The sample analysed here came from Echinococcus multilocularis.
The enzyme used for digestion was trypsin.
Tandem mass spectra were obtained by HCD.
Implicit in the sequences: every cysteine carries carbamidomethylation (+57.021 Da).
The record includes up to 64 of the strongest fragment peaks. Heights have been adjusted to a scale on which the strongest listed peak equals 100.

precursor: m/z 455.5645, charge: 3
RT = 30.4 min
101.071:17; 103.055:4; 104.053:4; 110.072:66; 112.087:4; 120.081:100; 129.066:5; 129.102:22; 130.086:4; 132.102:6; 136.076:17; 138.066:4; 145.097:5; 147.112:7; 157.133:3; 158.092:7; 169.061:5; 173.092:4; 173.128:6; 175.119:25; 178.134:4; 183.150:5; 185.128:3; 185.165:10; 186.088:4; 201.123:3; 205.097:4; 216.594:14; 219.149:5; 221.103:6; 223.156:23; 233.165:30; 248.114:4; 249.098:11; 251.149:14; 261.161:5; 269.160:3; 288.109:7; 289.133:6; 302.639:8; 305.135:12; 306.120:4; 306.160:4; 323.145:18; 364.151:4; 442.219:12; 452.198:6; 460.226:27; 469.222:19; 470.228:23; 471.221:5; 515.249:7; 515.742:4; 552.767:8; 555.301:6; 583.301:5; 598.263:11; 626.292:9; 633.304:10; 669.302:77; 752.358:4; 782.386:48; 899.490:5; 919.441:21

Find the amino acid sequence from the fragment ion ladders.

A neutral mass of 1363.672 Da follows from the precursor at m/z 455.5645 with charge 3+.

y ladder, starting at 19.018 for water plus a proton, read from the C-terminus:
y1 175.119: +156.101 = R
y2 306.160: +131.041 = M
y3 469.222: +163.062 = Y
y4 598.263: +129.041 = E
y5 669.302: +71.039 = A
y6 782.386: +113.084 = L/I
y7 919.441: +137.055 = H
Beyond the last y ion, up to the whole peptide (MH+): 445.24 = an unread stretch

The b series is read from the N-terminus and starts from a proton (1.007):
b2 261.161: +260.154 = a gap (could be F + L/I, in either order)
b? 583.301: +322.140 = an unread stretch

The complement of y 919.441 lies 185.08 from b 261.161: a gap (could be A + N, or G + Q, in either order)

Together the steps give <gap 260.154><gap 185.08>HLAEYMR, with each open stretch written as its mass. Each L may be isoleucine.

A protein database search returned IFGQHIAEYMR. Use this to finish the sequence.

260.154 Da is IF, whose residues add up to 260.152.
185.08 Da is GQ, whose residues add up to 185.080.
The whole peptide comes to 1363.671 Da, against 1363.672 measured.

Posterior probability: 0.99
Matched peaks: 175.119 = y1 +R, 306.160 = y2 +M, 469.222 = y3 +Y, 598.263 = y4 +E, 669.302 = y5 +A, 782.386 = y6 +I, 919.441 = y7 +H, 460.226 = y7++, 552.767 = y9++ +GQ, 261.161 = b2 +IF, 583.301 = b5 +GQH, 158.092 = y1-NH3, 289.133 = y2-NH3, 452.198 = y3-NH3, 515.249 = y8-H2O++, 515.742 = y8-NH3++, 233.165 = a2, 555.301 = a5, 157.133 = internal IA-CO, 185.128 = internal IA, 186.088 = internal GQ, 205.097 = internal FG, 223.156 = internal HI-CO, 251.149 = internal HI, 323.145 = internal GQH, 364.151 = internal AEY, 101.071 = imm Q, 104.053 = imm M, 110.072 = imm H, 112.087 = imm R-NH3, 120.081 = imm F, 136.076 = imm Y